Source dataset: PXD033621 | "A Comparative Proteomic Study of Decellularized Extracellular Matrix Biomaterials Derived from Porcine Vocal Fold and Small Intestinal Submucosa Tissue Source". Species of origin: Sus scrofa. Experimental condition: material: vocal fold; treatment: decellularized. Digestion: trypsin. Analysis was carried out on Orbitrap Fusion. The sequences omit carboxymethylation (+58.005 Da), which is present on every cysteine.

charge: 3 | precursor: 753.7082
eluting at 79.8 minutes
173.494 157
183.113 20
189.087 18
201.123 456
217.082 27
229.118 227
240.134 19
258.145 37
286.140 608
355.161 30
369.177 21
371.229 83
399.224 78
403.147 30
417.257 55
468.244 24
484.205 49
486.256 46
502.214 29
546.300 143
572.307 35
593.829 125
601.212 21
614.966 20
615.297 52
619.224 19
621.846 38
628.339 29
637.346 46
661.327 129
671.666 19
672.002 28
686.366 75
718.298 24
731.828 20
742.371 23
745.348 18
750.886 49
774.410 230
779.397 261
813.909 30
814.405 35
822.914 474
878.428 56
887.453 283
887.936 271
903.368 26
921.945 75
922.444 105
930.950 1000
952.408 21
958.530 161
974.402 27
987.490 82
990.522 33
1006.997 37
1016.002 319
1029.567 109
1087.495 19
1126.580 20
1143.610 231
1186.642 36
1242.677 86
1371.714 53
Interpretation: DLGLSESGEEVNAAILDEGGRK
Chance of being right: 0.99
Other contenders: none
Mods: none
Molecular formula: C93H155N27O38
Share of listed intensity explained: 80%
Backbone bonds with an ion: 16 of 21
Order taken from the database: D1-L2, A14-I15, G19-K22
Fragment ions: SE-CO internal at 189.087; a2+ at 201.123; SE internal at 217.082; b2+ at 229.118; a3+ at 258.145; b3+ at 286.140; a4+ at 371.229; b4+ at 399.224; ESGE internal at 403.147; y4+ at 417.257; b5-H2O+ at 468.244; b5+ at 486.256; y5+ at 546.300; y11++ at 572.307; b6+ at 615.297; y12++ at 621.846; y6+ at 661.327; y13++ at 686.366; y14-NH3++ at 742.371; y14++ at 750.886; y7+ at 774.410; y15++ at 779.397; y16-H2O++ at 813.909; y16-NH3++ at 814.405; y16++ at 822.914; y17-H2O++ at 878.428; y18-H2O++ at 921.945; y18-NH3++ at 922.444; y18++ at 930.950; y9+ at 958.530; y19++ at 987.490; y20-H2O++ at 1006.997; y20++ at 1016.002; y10+ at 1029.567; y11-NH3+ at 1126.580; y11+ at 1143.610; y12+ at 1242.677; y13+ at 1371.714